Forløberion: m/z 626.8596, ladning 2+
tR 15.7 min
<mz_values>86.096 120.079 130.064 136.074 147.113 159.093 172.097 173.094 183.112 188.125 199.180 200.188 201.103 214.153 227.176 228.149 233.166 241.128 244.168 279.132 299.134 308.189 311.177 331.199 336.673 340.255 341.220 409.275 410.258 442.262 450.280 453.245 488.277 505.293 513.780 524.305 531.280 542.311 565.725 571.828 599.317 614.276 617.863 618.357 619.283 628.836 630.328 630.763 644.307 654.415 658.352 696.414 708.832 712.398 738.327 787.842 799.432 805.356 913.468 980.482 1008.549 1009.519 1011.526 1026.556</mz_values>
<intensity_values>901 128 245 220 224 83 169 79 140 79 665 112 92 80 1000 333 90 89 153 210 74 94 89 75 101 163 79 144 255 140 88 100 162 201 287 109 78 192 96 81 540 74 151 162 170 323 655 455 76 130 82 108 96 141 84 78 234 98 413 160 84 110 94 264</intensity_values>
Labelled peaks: imm L/I = 86.096, y1 = 147.113, a2 = 199.180, b2 = 227.176, y2 = 244.168, int. PNS = 299.134, y3 = 331.199, b3 = 340.255, int. LLN = 341.220, y10^2 = 513.780, b5-NH3 = 524.305, y6 = 599.317, p-H2O^2 = 617.863, p-NH3^2 = 618.357, b6 = 654.415, y7 = 712.398, y8 = 799.432, y9 = 913.468, y10-H2O = 1008.549, y10-NH3 = 1009.519, y10 = 1026.556
Sequence: LLLNSIGPNSPK (confident, 99%)
Modifications: none
Molecular formula: C56H97N15O17
Precursor mass error: -11.2 ppm
Explained intensity: 48%
Bond coverage: 8 of 11
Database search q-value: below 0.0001

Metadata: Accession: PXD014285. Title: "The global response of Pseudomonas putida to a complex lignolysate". Organism: Pseudomonas putida KT2440. Digestion was done with trypsin. Spectra were acquired on 6550 iFunnel Q-TOF LC/MS.